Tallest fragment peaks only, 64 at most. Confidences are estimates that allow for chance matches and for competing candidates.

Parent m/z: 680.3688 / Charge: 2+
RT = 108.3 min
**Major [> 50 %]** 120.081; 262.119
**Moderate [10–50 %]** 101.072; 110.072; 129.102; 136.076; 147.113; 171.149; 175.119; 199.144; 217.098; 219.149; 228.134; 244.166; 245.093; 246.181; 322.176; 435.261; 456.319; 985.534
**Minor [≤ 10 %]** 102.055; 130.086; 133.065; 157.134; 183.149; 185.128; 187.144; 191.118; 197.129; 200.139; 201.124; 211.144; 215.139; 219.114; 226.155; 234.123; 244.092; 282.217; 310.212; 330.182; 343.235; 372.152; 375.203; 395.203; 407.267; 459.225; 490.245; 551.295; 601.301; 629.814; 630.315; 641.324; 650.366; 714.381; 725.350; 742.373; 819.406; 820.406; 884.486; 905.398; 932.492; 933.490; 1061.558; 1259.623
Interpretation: FNLTGLNEQVPK 0.99
Modifications: none
Elemental formula: C61H98N16O19
Theoretical neutral mass: 1358.7194 Da
Fragment ions:
120.081: immonium F
262.119: b2
244.166: y2
228.134: internal-NL
129.102: y1-H2O
147.113: y1
245.093: b2-NH3
985.534: y9
101.072: immonium Q
884.486: y8
234.123: a2
372.152: internal-NEQ
200.139: internal-NL-CO
215.139: internal-LT
130.086: y1-NH3
226.155: y2-H2O
714.381: y6
187.144: internal-LT-CO
375.203: b3
343.235: y3
102.055: immonium E
244.092: internal-NE
197.129: internal-VP
459.225: b4-NH3

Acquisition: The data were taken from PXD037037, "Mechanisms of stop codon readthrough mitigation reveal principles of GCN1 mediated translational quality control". Species listed for the study: Caenorhabditis elegans and Homo sapiens. Proteolytic enzyme: trypsin. Instrument: Q Exactive HF; fragmentation: HCD.